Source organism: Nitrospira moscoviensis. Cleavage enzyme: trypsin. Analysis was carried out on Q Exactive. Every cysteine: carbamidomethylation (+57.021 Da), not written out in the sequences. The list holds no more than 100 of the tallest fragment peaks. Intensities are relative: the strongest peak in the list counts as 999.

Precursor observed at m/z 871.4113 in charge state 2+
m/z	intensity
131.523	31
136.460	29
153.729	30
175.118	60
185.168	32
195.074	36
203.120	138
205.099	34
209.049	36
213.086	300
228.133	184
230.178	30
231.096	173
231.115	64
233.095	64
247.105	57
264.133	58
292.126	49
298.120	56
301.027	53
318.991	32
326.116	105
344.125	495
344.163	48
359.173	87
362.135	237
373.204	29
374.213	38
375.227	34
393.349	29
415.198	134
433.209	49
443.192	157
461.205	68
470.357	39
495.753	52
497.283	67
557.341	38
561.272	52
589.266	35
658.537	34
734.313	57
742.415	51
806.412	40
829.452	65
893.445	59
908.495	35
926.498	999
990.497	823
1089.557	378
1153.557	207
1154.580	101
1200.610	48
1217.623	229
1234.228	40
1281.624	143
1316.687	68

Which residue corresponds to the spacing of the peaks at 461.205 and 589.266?
That is a gap of 128.061, so it matches glutamine (Q) (residue mass 128.059).

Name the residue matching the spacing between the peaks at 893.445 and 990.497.
The spacing comes out at 97.052. That corresponds to proline (P), residue mass 97.053.

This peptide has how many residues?
The peptide has 15 residues.

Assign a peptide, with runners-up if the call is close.
  ETMVQYPSGQVM(ox)TVR (secure)

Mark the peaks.
926.498: y9-CH4SO | 990.497: y9 | 344.125: b3-H2O | 1089.557: y10-CH4SO | 213.086: b2-H2O | 362.135: b3 | 1217.623: y11-CH4SO | 1153.557: y10 | 228.133: internal VQ | 231.096: b2 | 443.192: b4-H2O | 1281.624: y11 | 203.120: internal MV-CO | 359.173: internal MVQ | 1316.687: y12-CH4SO | 461.205: b4 | 829.452: y8-CH4SO | 233.095: internal TM | 231.115: internal MV | 175.118: y1 | 893.445: y8 | 264.133: internal QY-CO | 734.313: b6-H2O | 495.753: y9++ | 742.415: y7-CH4SO | 292.126: internal QY | 433.209: a4 | 806.412: y7 | 557.341: y5-CH4SO | 589.266: b5 | 205.099: internal TM-CO | 375.227: y3

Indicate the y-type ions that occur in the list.
y1, y3, y7, y8, y9, y10 and y11.